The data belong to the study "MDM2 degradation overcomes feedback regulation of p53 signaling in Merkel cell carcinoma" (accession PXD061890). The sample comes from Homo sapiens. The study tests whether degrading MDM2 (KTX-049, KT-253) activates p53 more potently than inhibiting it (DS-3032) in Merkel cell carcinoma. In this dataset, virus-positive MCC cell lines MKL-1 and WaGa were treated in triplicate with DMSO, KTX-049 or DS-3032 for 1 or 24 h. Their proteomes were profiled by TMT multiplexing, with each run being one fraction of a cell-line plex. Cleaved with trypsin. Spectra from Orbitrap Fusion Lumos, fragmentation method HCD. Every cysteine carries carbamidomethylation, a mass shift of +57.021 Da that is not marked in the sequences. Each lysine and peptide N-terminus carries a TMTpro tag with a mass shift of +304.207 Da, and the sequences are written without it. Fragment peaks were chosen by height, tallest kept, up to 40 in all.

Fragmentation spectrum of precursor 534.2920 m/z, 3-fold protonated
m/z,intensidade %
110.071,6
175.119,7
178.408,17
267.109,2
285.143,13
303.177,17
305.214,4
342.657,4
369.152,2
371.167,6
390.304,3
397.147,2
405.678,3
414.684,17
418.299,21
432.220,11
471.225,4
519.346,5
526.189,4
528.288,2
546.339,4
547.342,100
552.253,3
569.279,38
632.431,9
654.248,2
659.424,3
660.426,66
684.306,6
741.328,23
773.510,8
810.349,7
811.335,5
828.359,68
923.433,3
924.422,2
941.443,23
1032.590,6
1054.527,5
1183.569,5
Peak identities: y1 (175.119) | y2 (303.177) | y3 (432.220) | y4 (569.279) | y4++ (285.143) | y5 (684.306) | y5++ (342.657) | y6 (741.328) | y6++ (371.167) | y7 (828.359) | y7++ (414.684) | y8 (941.443) | y8++ (471.225) | y9 (1054.527) | y10 (1183.569) | b1 (418.299) | b2 (547.342) | b3 (660.426) | b4 (773.510) | b7 (1032.590) | y4-NH3 (552.253) | y7-H2O (810.349) | y7-NH3 (811.335) | y7-H2O++ (405.678) | y8-H2O (923.433) | y8-NH3 (924.422) | a1 (390.304) | a2 (519.346) | a3 (632.431) | precursor-H2O+++ (528.288) | int HE (267.109) | int SGDH (397.147) | immonium H (110.071) | cleaved tag (305.214)
Leading candidate: LEILSGDHEQR
Match confidence: confident
Formula: C62[13C]7H114N18[15N]2O23
Matched intensity: 94%
Bonds covered: 10 of 10
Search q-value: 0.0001
Protein: La-related protein 7 (LARP7, Q4G0J3)
Location: 521-531
Observed mass: 1599.854 Da